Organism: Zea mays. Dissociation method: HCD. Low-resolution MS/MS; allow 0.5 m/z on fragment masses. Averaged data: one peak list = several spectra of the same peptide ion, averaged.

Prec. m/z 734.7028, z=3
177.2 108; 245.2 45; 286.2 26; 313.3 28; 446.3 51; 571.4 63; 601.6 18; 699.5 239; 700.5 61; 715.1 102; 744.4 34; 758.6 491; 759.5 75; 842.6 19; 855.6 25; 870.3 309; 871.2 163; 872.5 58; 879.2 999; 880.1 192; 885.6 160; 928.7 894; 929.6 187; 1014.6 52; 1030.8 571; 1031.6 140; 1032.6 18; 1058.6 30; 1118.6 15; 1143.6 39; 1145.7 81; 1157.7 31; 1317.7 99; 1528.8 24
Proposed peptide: AAGFVQLSEREEWAGLEPGR - 0.99
Modified residues: none; Monoisotopic mass: 2201.0865 Da; Intensity explained: 70%; Residues the ladder does not order: G3-F4, Q6-L7, E9-R10, A14-G15, L16-R20
Identified fragments:
* 286.2 = y5++
* 446.3 = b5+
* 571.4 = y5+
* 699.5 = y7+
* 700.5 = y7+ M+1
* 715.1 = y12++
* 758.6 = y13++
* 879.2 = y15++
* 885.6 = y8+
* 928.7 = y16++
* 1030.8 = y18++
* 1143.6 = y10+
* 1317.7 = b12+